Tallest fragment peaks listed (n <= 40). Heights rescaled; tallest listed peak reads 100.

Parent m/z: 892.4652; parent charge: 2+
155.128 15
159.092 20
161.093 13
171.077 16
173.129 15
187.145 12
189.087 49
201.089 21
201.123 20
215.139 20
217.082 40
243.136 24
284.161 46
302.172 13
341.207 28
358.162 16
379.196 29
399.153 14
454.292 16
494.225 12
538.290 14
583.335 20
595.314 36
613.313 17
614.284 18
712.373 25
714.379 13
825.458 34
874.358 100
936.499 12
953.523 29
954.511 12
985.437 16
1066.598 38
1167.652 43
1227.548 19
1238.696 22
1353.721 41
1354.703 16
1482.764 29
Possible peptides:
  TSLEDATLQIEELWK[+8.0142] - 0.99
PTMs: a heavy SILAC label on K15 | Precursor error: +1.5 ppm | Stretches of unproven order: T1-S2
Ions assigned: 155.128 y1, 341.207 y2, 454.292 y3, 583.335 y4, 712.373 y5, 825.458 y6, 953.523 y7, 1066.598 y8, 1167.652 y9, 1238.696 y10, 1353.721 y11, 1482.764 y12, 189.087 b2, 302.172 b3, 936.499 y7-17, 171.077 b2-18, 284.161 b3-18, 161.093 a2, 173.129 internal-SL-28, 187.145 internal-TL-28, 201.123 internal-SL, 215.139 internal-TL, 243.136 internal-LE, 358.162 internal-LED, 159.092 immonium W

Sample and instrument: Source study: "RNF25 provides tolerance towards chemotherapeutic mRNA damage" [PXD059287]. This one is from Homo sapiens. Conditions of this sample: strain: HAP1; material: cells; dose: 5 µM; time: 4 hours; extract: diGly (ubiquitin remnant) peptide enrichment. The protease here was trypsin. Measured on Q Exactive Plus (HCD).